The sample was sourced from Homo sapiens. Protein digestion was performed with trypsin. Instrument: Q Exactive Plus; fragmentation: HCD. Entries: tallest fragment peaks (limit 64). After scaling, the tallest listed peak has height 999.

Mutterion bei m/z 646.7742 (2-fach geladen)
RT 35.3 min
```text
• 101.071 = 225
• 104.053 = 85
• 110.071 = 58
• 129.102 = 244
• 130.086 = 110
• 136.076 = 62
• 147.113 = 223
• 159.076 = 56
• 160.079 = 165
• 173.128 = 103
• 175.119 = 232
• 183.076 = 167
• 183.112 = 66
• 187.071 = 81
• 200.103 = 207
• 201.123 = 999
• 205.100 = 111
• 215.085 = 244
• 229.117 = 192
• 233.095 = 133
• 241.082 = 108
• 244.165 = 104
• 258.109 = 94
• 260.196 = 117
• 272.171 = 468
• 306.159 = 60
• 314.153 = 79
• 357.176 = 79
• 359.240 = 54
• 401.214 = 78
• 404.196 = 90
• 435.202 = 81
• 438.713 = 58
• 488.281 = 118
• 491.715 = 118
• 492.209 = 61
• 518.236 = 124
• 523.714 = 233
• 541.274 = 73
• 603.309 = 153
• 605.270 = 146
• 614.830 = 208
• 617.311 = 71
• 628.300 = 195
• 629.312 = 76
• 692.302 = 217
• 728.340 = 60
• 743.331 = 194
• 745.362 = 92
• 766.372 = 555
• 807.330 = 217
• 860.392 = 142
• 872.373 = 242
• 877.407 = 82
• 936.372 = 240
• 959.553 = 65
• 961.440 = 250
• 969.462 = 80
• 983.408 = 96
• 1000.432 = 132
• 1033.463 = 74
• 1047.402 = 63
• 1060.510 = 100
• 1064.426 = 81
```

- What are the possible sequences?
  DIQEDSGM(ox)EPR - 99%

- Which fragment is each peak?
  a2 = 201.12 | y2 = 272.17 | y8-CH4SO = 872.37 | y8 = 936.37 | y9-H2O^2+ = 523.71 | y1 = 175.12 | imm Q = 101.07 | y7 = 807.33 | y6 = 692.30 | y6-CH4SO = 628.30 | y7-CH4SO = 743.33 | b2 = 229.12 | y5 = 605.27 | y9-CH4SO = 1000.43 | imm M = 104.05 | y9 = 1064.43 | b3 = 357.18 | y3 = 401.21 | y5-CH4SO = 541.27 | y9-NH3 = 1047.40
Likely co-fragmented peptide: MTVTDQVNC(cam)PK [z=2] - y1 = 147.11 | b2 = 233.10 | y2 = 244.17 | y3 = 404.20 | y4 = 518.24 | y5 = 617.31 | y6 = 745.36 | y7 = 860.39 | y8 = 961.44 | y9 = 1060.51